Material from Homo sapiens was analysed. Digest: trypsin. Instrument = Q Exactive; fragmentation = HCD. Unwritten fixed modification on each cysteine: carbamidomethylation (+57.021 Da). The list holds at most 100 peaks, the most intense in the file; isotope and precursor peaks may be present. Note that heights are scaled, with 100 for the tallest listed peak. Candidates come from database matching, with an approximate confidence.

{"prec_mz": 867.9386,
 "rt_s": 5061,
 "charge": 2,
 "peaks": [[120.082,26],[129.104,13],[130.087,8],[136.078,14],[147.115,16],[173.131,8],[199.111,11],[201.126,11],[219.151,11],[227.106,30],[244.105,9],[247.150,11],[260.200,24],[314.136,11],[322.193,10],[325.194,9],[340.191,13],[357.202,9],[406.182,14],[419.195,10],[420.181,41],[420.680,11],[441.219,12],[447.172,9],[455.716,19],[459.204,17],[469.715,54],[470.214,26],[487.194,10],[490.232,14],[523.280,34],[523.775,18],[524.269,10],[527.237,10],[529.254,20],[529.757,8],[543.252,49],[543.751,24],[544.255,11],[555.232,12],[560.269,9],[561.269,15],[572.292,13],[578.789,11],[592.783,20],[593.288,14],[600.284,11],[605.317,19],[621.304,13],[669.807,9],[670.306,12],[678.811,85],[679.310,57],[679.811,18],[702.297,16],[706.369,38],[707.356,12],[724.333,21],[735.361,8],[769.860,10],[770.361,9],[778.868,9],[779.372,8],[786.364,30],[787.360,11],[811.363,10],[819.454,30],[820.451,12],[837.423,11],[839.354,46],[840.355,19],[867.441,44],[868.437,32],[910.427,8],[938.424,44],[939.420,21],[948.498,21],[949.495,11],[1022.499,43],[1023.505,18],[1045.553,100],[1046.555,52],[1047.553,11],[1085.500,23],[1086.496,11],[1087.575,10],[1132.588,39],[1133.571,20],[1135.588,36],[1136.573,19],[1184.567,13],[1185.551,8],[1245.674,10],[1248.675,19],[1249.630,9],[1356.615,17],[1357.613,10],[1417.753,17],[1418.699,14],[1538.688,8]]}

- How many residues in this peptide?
  16 residues long.

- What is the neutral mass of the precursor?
  1733.863 Da. Working: subtract the proton mass 1.00728 from the m/z, then multiply by 2.

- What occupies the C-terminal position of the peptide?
  Lysine (K)

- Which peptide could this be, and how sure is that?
  1. GGEGWILGQIYANNDK - 0.99

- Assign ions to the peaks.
  y1-H2O: 129.10
y1-NH3: 130.09
imm Y: 136.08
y1: 147.12
a5: 459.20
b5: 487.19
y4: 490.23
y5-H2O: 543.25
y5-H2O isotope: 544.26
y5: 561.27
a6: 572.29
b6: 600.28
y6: 724.33
y7: 837.42
y9: 1022.50
y9 isotope: 1023.51
y10: 1135.59
y11: 1248.68

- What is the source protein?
  Large ribosomal subunit protein bL28m (MRPL28, Q13084), residues 81 to 96.

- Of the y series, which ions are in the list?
  y1, y4, y5, y6, y7, y9, y10 and y11.

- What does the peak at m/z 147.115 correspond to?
  It is y1 at m/z 147.115: the last residue (K), charge 1+.

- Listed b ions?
  b5 and b6.